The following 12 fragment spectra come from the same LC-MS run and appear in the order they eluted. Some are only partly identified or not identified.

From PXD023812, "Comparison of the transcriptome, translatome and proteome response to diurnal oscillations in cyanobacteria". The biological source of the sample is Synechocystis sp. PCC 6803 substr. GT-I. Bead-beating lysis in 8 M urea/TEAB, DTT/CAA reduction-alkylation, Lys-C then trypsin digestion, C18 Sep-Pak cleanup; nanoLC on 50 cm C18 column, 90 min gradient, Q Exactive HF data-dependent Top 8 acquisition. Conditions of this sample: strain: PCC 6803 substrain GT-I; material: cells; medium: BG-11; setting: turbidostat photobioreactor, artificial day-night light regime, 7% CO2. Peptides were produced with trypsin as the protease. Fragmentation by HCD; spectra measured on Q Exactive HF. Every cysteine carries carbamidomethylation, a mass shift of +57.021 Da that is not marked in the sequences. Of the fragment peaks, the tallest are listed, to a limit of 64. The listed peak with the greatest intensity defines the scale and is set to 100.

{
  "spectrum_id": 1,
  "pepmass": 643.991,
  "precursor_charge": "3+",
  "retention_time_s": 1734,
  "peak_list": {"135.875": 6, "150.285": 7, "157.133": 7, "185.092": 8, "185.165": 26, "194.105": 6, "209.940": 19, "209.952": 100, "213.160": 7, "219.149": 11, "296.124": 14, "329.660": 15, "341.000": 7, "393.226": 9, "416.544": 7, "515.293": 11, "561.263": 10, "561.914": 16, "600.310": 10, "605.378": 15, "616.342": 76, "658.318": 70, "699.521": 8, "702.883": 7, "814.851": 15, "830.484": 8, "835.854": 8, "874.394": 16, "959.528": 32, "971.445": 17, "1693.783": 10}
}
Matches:
- IVLAHAPGAEPSEPSSPS[+27.9949]R (15%)
- IVLAHAPGAEPSEPS[+27.9949]SPSR (10%)
- IVLAHAPGAEPSEPSS[+27.9949]PSR (10%)
What each peak is (first sequence): 185.165 (a2), 194.105 (y3(2+)), 213.160 (b2), 329.660 (y6(2+)), 393.226 (int(LAHA)), 561.263 (y5), 605.378 (b6), 658.318 (y6), 830.484 (b9), 874.394 (y8), 959.528 (b10), 971.445 (y9)

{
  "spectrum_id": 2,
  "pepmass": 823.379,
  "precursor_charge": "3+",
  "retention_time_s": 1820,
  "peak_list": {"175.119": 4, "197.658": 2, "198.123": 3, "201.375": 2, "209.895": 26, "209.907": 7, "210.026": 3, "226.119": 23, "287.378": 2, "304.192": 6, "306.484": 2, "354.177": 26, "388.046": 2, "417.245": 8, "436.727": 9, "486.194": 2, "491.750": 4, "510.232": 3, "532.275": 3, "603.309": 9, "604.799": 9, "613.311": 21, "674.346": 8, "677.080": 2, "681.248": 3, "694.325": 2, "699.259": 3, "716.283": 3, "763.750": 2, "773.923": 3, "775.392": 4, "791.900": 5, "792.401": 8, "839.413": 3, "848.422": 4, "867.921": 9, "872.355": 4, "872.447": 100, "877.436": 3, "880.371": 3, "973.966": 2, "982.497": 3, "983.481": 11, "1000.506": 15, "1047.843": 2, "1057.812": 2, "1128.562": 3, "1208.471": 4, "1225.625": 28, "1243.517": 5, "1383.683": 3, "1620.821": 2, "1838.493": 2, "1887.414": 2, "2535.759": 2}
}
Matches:
- GN[+0.9840]ANQTEGPSQGTPQQPTAADLER (50%)
- GNAN[+0.9840]QTEGPSQGTPQQPTAADLER (35%)
- GNANQ[+0.9840]TEGPSQGTPQQPTAADLER (10%)
Source protein: Sll0931 protein (sll0931, P72868)
Taxon: Synechocystis sp.
What each peak is (first sequence): 175.119 (y1), 198.123 (int(PQ-CO)), 226.119 (int(PQ)), 354.177 (int(PQQ)), 417.245 (y3), 436.727 (y8(2+)), 486.194 (b5), 491.750 (y9-H2O(2+)), 532.275 (y4), 603.309 (y5), 604.799 (y11-NH3(2+)), 613.311 (y11(2+)), 674.346 (y6), 699.259 (b7-NH3), 716.283 (b7), 775.392 (y7), 839.413 (y16-H2O(2+)), 848.422 (y16(2+)), 867.921 (y17-H2O(2+)), 872.447 (y8), 982.497 (y9-H2O), 983.481 (y9-NH3), 1000.506 (y9), 1128.562 (y10), 1225.625 (y11), 1243.517 (b13), 1383.683 (y13)

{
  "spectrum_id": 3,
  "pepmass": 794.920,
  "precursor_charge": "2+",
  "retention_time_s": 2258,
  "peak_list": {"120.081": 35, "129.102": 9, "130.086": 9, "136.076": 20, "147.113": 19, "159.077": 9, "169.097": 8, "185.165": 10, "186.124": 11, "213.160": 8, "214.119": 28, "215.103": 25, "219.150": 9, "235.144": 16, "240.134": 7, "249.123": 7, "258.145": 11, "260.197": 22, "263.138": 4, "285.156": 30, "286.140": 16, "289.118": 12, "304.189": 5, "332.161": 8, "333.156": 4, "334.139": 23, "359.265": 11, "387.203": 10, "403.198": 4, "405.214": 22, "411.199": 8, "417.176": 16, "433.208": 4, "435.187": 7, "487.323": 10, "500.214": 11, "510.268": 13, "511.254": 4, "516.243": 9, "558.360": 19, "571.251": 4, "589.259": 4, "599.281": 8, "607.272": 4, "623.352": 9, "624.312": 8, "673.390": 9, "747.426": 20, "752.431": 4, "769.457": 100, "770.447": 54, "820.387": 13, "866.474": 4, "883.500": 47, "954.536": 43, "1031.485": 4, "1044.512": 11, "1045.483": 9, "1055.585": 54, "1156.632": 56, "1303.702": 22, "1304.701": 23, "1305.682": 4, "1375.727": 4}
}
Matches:
- VN[+0.9840]AFTTANPNAQVIK (95%)
Chemical formula: C70H113N19O23
Source protein: LL-diaminopimelate aminotransferase (dapL, Q55828)
Taxon: Synechocystis sp.
What each peak is: 120.081 (immonium F), 129.102 (y1-H2O), 130.086 (y1-NH3), 147.113 (y1), 185.165 (int(VI-CO)), 213.160 (int(VI)), 215.103 (b2), 249.123 (int(FT)), 258.145 (a3), 260.197 (y2), 286.140 (b3), 334.139 (int(N[+0.9840]AF)), 359.265 (y3), 405.214 (a4), 411.199 (int(PNAQ)), 433.208 (b4), 435.187 (int(N[+0.9840]AFT)), 487.323 (y4), 510.268 (int(PNAQV)), 516.243 (b5-H2O), 558.360 (y5), 623.352 (int(PNAQVI)), 752.431 (y7-NH3), 769.457 (y7), 820.387 (b8), 866.474 (y8-NH3), 883.500 (y8), 954.536 (y9), 1031.485 (b10), 1055.585 (y10), 1156.632 (y11), 1303.702 (y12), 1304.701 (y12 isotope)

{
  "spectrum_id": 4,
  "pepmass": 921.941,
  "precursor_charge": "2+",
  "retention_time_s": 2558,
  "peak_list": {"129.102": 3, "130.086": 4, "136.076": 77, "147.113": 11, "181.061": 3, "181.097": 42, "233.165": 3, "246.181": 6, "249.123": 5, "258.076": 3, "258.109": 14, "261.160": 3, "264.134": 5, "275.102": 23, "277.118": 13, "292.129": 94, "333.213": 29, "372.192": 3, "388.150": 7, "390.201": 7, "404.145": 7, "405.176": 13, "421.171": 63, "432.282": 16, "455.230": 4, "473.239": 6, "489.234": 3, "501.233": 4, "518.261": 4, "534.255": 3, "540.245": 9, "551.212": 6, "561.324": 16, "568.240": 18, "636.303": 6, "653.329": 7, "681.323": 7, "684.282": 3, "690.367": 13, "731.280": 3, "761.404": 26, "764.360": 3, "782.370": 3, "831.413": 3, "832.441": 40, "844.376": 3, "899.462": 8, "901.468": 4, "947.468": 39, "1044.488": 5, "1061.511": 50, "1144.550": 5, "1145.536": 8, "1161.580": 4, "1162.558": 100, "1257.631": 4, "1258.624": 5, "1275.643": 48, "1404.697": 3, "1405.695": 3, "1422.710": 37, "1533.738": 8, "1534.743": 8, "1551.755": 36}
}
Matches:
- YQEFLTNN[+0.9840]AAEEVSVK (99%)
Chemical formula: C81H123N19O30
Source protein: Small ribosomal subunit protein bS6 (rpsF, P73636)
Taxon: Synechocystis sp.
What each peak is: 129.102 (y1-H2O), 130.086 (y1-NH3), 136.076 (immonium Y), 147.113 (y1), 233.165 (int(FL-CO)), 246.181 (y2), 249.123 (int(EF-CO)), 258.109 (int(QE)), 261.160 (int(FL)), 264.134 (a2), 275.102 (b2-NH3), 277.118 (int(EF)), 292.129 (b2), 333.213 (y3), 372.192 (int(EFL-H2O)), 390.201 (int(EFL)), 404.145 (b3-NH3), 405.176 (int(QEF)), 421.171 (b3), 432.282 (y4), 518.261 (int(QEFL)), 540.245 (a4), 551.212 (b4-NH3), 561.324 (y5), 568.240 (b4), 653.329 (a5), 681.323 (b5), 690.367 (y6), 761.404 (y7), 764.360 (b6-H2O), 782.370 (b6), 832.441 (y8), 947.468 (y9), 1044.488 (y10-NH3), 1061.511 (y10), 1144.550 (y11-H2O), 1145.536 (y11-NH3), 1162.558 (y11), 1257.631 (y12-H2O), 1258.624 (y12-NH3), 1275.643 (y12), 1404.697 (y13-H2O), 1405.695 (y13-NH3), 1422.710 (y13), 1533.738 (y14-H2O), 1534.743 (y14-H2O isotope), 1551.755 (y14)

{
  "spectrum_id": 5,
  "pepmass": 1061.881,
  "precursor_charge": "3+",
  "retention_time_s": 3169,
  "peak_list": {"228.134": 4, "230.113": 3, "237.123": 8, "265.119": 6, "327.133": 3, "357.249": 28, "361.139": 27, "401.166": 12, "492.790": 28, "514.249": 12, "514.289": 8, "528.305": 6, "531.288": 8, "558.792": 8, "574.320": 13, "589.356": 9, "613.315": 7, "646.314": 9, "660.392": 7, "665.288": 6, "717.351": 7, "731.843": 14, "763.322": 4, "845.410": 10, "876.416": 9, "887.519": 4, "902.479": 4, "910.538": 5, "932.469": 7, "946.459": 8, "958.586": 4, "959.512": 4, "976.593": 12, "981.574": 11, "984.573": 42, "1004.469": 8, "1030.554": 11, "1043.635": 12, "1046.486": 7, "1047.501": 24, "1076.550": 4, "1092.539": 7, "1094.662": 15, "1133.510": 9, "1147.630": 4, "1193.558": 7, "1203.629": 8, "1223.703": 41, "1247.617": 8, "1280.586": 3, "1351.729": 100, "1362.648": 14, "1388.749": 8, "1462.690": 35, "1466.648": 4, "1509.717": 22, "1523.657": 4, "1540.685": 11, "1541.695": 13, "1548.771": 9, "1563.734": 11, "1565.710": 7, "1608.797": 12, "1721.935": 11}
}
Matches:
- ILELRDGIAIEPASAATPSSN[+0.9840]SSPEKLESSL (85%)
Chemical formula: C136H227N35O52
Source protein: Sll0180 protein (sll0180, Q55776)
Taxon: Synechocystis sp.
What each peak is: 731.843 (y14(2+)), 902.479 (y8), 910.538 (b8), 981.574 (b9), 1076.550 (y10), 1094.662 (b10), 1223.703 (b11), 1462.690 (y14), 1563.734 (y15), 1721.935 (b17)

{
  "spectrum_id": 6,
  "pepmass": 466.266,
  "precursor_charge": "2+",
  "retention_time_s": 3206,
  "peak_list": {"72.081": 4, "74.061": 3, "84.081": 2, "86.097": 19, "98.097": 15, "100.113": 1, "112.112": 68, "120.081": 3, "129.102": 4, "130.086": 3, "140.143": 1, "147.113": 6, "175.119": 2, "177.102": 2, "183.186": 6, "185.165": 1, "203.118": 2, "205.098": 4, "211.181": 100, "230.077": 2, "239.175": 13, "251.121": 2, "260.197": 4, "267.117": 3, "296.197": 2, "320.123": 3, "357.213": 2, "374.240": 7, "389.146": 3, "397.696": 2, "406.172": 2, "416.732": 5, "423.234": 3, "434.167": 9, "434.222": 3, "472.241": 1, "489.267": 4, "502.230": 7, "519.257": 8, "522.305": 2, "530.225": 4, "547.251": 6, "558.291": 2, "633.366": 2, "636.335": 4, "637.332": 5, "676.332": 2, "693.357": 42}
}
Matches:
- [+26.0157]-VIGFDNIK (75%)
What each peak is: 72.081 (immonium V), 84.081 (immonium K-NH3), 86.097 (immonium L/I), 98.097 (a1), 120.081 (immonium F), 129.102 (y1-H2O), 130.086 (y1-NH3), 147.113 (y1), 177.102 (int(GF-CO)), 205.098 (int(GF)), 211.181 (a2), 230.077 (int(DN)), 239.175 (b2), 260.197 (y2), 296.197 (b3), 320.123 (int(GFD)), 357.213 (y3-NH3), 374.240 (y3), 434.167 (int(GFDN)), 472.241 (y4-NH3), 489.267 (y4), 558.291 (b5), 636.335 (y5), 676.332 (y6-NH3), 693.357 (y6)

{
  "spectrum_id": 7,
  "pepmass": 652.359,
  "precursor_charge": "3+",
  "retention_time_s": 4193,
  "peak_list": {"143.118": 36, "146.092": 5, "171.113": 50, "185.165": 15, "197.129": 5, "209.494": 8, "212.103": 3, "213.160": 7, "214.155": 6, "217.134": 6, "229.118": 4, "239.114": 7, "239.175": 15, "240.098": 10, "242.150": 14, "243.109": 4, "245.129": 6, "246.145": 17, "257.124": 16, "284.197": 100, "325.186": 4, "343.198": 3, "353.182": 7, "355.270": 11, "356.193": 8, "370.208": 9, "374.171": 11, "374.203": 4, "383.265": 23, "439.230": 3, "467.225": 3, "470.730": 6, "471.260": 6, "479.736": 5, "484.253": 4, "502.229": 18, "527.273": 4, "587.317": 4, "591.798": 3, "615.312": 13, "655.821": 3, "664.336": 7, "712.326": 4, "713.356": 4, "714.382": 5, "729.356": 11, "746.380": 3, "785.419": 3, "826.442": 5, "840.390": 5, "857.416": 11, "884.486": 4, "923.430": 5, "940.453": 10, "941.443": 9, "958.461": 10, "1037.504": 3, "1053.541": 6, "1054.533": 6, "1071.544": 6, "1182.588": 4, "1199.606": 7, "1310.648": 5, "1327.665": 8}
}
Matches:
- AVIVPFEQLNQTLQQIN (90%)
Chemical formula: C88H143N23O27
Source protein: Phycobilisome 32.1 kDa linker polypeptide, phycocyanin-associated, rod 1 (cpcC1, P73203)
Taxon: Synechocystis sp.
What each peak is: 143.118 (a2), 171.113 (b2), 185.165 (int(VI-CO)), 197.129 (int(VP)), 213.160 (int(VI)), 214.155 (int(QL-CO)), 217.134 (int(PF-CO)), 229.118 (y2-NH3), 242.150 (int(QL)), 243.109 (int(NQ)), 245.129 (int(PF)), 246.145 (y2), 257.124 (int(QQ)), 284.197 (b3), 325.186 (int(QTL-H2O)), 343.198 (int(QTL)), 355.270 (a4), 356.193 (y3-H2O), 370.208 (int(LQQ)), 374.171 (int(PFE)), 374.203 (y3), 383.265 (b4), 471.260 (int(QTLQ)), 484.253 (y4-H2O), 502.229 (int(PFEQ)), 615.312 (int(PFEQL)), 729.356 (int(PFEQLN)), 826.442 (y7-H2O), 884.486 (b8)

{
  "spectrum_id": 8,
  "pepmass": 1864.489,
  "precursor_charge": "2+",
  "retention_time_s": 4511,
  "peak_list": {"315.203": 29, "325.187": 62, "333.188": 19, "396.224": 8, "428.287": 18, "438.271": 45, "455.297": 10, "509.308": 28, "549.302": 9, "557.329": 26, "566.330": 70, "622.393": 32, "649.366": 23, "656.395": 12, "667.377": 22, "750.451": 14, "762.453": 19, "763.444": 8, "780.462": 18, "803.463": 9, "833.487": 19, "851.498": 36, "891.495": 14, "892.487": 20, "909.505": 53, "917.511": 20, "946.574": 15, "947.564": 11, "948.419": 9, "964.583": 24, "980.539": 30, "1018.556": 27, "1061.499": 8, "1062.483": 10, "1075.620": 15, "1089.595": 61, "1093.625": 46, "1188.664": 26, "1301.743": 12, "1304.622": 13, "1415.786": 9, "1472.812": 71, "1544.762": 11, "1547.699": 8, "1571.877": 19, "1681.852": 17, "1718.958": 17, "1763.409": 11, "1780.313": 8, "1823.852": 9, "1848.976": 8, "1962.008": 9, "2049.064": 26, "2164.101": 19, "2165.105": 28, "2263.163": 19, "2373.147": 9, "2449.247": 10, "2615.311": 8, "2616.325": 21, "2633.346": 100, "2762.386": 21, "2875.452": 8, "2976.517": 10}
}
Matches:
- AIPVQLQTLEPSSVVDSNEFVGNLVATNFVELAPK selected as M+2 (99%)
Chemical formula: C168H269N41O54
Source protein: Sll0180 protein (sll0180, Q55776)
Taxon: Synechocystis sp.
What each peak is: 315.203 (y3), 325.187 (int(PVQ)), 428.287 (y4), 438.271 (int(IPVQ)), 509.308 (b5), 557.329 (y5), 566.330 (int(PVQLQ)), 622.393 (b6), 656.395 (y6), 667.377 (int(PVQLQT)), 750.451 (b7), 803.463 (y7), 833.487 (b8-H2O), 851.498 (b8), 917.511 (y8), 946.574 (b9-H2O), 947.564 (b9-NH3), 964.583 (b9), 1018.556 (y9), 1075.620 (b10-H2O), 1089.595 (y10), 1093.625 (b10), 1188.664 (y11), 1301.743 (y12), 1415.786 (y13), 1472.812 (y14), 1571.877 (y15), 1718.958 (y16), 2049.064 (y19), 2164.101 (y20), 2165.105 (y20 isotope), 2263.163 (y21), 2449.247 (y23), 2616.325 (y25-NH3), 2633.346 (y25), 2762.386 (y26), 2875.452 (y27), 2976.517 (y28)

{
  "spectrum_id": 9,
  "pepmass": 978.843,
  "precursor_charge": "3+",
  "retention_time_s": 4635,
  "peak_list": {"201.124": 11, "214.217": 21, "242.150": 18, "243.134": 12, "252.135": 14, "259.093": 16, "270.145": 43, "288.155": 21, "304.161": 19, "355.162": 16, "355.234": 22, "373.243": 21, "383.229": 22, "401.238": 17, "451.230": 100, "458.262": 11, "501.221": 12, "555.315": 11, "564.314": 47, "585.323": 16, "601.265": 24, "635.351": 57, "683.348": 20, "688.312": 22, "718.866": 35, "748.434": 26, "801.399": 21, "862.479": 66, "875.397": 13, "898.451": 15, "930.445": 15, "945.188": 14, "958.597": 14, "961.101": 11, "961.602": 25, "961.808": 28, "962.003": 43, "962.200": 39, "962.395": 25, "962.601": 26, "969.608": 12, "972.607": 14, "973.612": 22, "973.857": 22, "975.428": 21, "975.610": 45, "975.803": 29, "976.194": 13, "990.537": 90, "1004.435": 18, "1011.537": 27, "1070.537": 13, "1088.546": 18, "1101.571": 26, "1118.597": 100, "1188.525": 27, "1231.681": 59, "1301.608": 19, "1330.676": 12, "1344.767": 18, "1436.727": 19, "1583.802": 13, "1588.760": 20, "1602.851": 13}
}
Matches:
- LSSLPSPCFVLEEELLQQNLAIFER selected as M+2 (99%)
Chemical formula: C132H210N32O41S
Source protein: Carboxyaminopropylagmatine decarboxylase (sll0873, P73562)
Taxon: Synechocystis sp.
What each peak is: 201.124 (b2), 242.150 (int(LQ)), 243.134 (int(LE)), 259.093 (int(EE)), 270.145 (b3-H2O), 288.155 (b3), 304.161 (y2), 355.234 (int(LLQ)), 373.243 (a4), 383.229 (b4-H2O), 401.238 (b4), 451.230 (y3), 501.221 (int(LEEE)), 564.314 (y4), 585.323 (b6), 635.351 (y5), 688.312 (int(PSPCFV)), 748.434 (y6), 862.479 (y7), 990.537 (y8), 1070.537 (b10-H2O), 1088.546 (b10), 1101.571 (y9-NH3), 1118.597 (y9), 1231.681 (y10), 1330.676 (b12), 1344.767 (y11), 1588.760 (b14), 1602.851 (y13)

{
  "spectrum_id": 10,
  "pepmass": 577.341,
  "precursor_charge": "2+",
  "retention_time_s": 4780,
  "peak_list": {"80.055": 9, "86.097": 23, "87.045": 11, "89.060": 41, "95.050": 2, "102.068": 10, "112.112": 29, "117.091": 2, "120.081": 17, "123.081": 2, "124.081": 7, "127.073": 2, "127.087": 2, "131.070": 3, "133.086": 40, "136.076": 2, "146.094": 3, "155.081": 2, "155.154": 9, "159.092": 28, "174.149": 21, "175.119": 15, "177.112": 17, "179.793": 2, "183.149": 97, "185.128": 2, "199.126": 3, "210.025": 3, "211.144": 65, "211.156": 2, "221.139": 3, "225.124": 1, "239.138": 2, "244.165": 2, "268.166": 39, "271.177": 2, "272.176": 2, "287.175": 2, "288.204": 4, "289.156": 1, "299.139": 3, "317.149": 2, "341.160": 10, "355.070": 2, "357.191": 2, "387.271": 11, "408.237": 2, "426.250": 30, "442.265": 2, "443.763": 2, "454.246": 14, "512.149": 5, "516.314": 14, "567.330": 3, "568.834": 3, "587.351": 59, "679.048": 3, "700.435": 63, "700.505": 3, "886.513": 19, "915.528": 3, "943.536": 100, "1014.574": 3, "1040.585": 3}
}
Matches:
- [+26.0157]-LAGWLAEVLR (85%)
Source protein: Adenylosuccinate lyase (purB, P74384)
Taxon: Synechocystis sp.
What each peak is: 86.097 (immonium L/I), 112.112 (a1), 159.092 (immonium W), 175.119 (y1), 183.149 (a2), 185.128 (int(LA)), 211.144 (b2), 268.166 (b3), 271.177 (y2-NH3), 288.204 (y2), 357.191 (int(GWL)), 387.271 (y3), 426.250 (a4), 443.763 (y7(2+)), 454.246 (b4), 516.314 (y4), 567.330 (b5), 587.351 (y5), 700.435 (y6), 886.513 (y7), 943.536 (y8), 1014.574 (y9)

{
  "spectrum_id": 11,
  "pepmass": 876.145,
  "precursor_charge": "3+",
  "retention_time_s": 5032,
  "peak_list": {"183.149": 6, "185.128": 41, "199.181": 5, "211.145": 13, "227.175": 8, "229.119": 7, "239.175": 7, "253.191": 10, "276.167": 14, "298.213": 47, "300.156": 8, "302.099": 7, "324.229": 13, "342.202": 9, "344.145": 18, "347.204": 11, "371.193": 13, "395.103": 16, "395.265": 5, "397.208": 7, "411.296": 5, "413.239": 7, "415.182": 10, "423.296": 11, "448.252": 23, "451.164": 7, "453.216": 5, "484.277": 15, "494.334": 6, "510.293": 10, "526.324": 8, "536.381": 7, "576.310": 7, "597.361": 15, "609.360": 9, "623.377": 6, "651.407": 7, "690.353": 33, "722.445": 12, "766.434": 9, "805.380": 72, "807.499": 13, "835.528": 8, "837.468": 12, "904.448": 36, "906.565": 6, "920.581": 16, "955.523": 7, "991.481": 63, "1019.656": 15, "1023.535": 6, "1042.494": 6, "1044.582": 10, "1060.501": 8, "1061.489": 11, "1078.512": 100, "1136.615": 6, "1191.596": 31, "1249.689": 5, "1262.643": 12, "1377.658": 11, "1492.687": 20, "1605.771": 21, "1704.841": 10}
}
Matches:
- ALILDAPLLVLDDALSSVDNQTATR selected as M+2 (99%)
Chemical formula: C114H194N30O40
Source protein: ABC transporter (slr0615, Q55856)
Taxon: Synechocystis sp.
What each peak is: 183.149 (int(PL-CO)), 185.128 (b2), 199.181 (int(LI-CO)), 211.145 (int(PL)), 227.175 (int(LI)), 229.119 (int(LD)), 276.167 (y2), 298.213 (b3), 300.156 (int(LDA)), 302.099 (int(DDA)), 324.229 (int(PLL)), 342.202 (int(ILD)), 344.145 (int(LDD)), 347.204 (y3), 395.265 (int(APLL)), 397.208 (int(LDAP)), 411.296 (b4), 413.239 (int(ILDA)), 415.182 (int(LDDA)), 423.296 (int(PLLV)), 448.252 (y4), 526.324 (b5), 536.381 (int(PLLVL)), 576.310 (y5), 597.361 (b6), 651.407 (int(PLLVLD)), 690.353 (y6), 805.380 (y7), 807.499 (b8), 904.448 (y8), 920.581 (b9), 991.481 (y9), 1019.656 (b10), 1060.501 (y10-H2O), 1061.489 (y10-NH3), 1078.512 (y10), 1191.596 (y11), 1262.643 (y12), 1377.658 (y13), 1492.687 (y14), 1605.771 (y15), 1704.841 (y16)

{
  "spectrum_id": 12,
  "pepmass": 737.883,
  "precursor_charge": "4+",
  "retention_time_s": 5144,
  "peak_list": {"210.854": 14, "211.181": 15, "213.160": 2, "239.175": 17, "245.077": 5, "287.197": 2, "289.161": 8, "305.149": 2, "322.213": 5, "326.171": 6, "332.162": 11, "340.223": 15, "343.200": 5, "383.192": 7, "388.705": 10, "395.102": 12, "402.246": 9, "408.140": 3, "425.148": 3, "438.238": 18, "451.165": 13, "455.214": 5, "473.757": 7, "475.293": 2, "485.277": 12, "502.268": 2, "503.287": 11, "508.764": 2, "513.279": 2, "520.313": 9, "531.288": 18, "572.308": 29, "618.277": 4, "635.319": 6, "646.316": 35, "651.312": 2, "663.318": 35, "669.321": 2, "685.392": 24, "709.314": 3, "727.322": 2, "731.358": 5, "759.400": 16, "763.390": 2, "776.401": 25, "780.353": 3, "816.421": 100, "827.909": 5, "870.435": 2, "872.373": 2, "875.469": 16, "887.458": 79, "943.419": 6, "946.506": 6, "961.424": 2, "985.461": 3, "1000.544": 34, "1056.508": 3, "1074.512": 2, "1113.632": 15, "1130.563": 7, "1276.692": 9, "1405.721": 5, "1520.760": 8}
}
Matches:
- [+26.0157]-IVTYCLVAGGTGPLDEYLIAGIDEINR (85%)
Source protein: C-phycocyanin alpha subunit (cpcA, Q54715)
Taxon: Synechocystis sp.
What each peak is: 211.181 (a2), 213.160 (int(LV)), 239.175 (b2), 245.077 (int(DE)), 289.161 (y2), 322.213 (b3-H2O), 326.171 (int(PLD)), 340.223 (b3), 383.192 (int(GPLD)), 402.246 (y3), 408.140 (int(DEY)), 425.148 (int(TYC)), 455.214 (int(PLDE)), 475.293 (a4), 485.277 (b4-H2O), 503.287 (b4), 513.279 (y4-H2O), 531.288 (y4), 618.277 (int(PLDEY)), 635.319 (a5), 646.316 (y5), 663.318 (b5), 731.358 (int(PLDEYL)), 759.400 (y6), 776.401 (b6), 816.421 (y7), 870.435 (y8-NH3), 875.469 (b7), 887.458 (y8), 946.506 (b8), 1000.544 (y9), 1113.632 (y10), 1276.692 (y11), 1405.721 (y12), 1520.760 (y13)